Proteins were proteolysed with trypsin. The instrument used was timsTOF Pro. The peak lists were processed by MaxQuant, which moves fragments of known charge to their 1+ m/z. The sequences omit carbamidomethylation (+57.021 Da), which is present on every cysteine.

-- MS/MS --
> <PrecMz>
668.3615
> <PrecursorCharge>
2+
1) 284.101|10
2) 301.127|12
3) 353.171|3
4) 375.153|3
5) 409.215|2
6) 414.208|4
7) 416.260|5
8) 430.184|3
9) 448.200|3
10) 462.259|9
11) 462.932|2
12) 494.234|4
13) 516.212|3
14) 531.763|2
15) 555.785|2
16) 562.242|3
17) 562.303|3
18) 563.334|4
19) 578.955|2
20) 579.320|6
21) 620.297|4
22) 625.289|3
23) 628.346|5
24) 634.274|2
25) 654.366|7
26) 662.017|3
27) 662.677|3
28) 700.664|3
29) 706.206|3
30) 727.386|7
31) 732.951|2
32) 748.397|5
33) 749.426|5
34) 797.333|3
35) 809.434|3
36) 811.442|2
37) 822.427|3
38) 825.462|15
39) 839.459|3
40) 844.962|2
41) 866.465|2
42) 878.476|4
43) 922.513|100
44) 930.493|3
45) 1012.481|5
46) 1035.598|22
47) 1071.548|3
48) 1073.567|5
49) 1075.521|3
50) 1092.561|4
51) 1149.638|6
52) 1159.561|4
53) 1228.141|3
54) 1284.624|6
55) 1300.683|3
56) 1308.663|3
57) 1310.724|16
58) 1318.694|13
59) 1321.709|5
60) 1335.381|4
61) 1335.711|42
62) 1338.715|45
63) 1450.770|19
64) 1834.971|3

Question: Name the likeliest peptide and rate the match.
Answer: WNLPVYFQIR - confident, 99%

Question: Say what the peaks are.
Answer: {"y3": 416.260, "y4": 563.334, "y6": 825.462, "y7": 922.513, "y8": 1035.598, "y9": 1149.638, "b2": 301.127, "b3": 414.208, "b2-NH3": 284.101, "b4-NH3": 494.234, "p": 1335.711, "internal-PVYFQI": 748.397}

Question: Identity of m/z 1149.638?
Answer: The signal at m/z 1149.638 is annotated y9: the last 9 residues (NLPVYFQIR), charge 1+.

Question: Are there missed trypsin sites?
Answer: None.

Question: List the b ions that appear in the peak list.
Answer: b2 and b3.